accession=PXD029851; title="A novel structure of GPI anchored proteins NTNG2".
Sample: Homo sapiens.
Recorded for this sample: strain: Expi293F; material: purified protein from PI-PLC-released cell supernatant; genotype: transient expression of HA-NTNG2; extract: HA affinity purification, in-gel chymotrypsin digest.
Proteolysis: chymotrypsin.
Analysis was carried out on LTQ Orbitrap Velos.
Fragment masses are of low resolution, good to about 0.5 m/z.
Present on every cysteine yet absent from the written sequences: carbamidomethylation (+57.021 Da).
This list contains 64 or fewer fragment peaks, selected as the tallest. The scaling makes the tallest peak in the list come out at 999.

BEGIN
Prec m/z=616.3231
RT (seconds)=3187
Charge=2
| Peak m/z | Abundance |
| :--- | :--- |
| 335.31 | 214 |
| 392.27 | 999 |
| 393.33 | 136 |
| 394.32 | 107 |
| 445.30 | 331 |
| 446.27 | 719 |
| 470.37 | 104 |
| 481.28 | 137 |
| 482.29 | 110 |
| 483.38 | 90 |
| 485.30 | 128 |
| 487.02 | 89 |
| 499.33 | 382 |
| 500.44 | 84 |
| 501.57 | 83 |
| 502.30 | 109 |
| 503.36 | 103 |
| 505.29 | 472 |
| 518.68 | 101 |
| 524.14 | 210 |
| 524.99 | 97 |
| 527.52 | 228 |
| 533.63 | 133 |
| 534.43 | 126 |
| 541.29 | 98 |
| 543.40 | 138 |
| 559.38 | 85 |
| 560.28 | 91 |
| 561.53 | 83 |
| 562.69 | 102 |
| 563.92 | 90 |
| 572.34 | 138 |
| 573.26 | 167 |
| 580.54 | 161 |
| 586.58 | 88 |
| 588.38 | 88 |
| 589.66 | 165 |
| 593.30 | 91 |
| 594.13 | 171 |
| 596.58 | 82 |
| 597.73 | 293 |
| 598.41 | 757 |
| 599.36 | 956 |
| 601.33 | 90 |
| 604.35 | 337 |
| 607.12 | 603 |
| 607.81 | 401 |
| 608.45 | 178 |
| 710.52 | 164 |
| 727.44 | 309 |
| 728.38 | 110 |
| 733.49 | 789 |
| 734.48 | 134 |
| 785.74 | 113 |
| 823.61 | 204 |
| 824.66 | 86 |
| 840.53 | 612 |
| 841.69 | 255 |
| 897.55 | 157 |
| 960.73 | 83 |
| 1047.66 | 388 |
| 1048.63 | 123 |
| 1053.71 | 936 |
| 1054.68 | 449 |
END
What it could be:
1. AISNIEVIGRC - 0.90
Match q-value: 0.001
Source protein: Netrin-G2 (NTNG2, Q96CW9)
Protein positions: 277-287
Peptide ends: one end was not made by the enzyme
Residues whose order the peaks leave open: A1-I2, S3-I5
Fragment annotation:
y2 335.31
y3 392.27
y3 iso1 393.33
b5 499.33
b5 iso1 500.44
y4 505.29
y5 604.35
precursor-H2O++ 607.12
b7 727.44
b7 iso1 728.38
y6 733.49
y6 iso1 734.48
b8 840.53
b8 iso1 841.69
b9 897.55
y9 1047.66
y9 iso1 1048.63
b10 1053.71
b10 iso1 1054.68